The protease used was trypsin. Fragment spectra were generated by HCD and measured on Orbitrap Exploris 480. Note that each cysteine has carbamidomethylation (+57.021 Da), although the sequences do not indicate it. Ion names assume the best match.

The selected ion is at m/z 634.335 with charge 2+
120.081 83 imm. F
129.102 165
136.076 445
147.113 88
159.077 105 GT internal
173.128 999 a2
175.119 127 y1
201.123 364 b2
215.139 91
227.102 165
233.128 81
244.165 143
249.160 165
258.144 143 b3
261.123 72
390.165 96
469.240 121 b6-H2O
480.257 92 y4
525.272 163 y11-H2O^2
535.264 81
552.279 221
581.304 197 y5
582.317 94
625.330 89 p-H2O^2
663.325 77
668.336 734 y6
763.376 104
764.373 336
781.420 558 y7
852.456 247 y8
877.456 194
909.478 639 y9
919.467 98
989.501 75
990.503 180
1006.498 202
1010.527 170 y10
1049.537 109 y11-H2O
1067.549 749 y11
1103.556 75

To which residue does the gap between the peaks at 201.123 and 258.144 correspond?
A difference of 57.021 is observed; it matches glycine (G), residue mass 57.021.

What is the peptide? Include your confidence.
SLGTGALSTASFR - firm, 99%

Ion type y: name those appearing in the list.
y1, y4, y5, y6, y7, y8, y9, y10 and y11.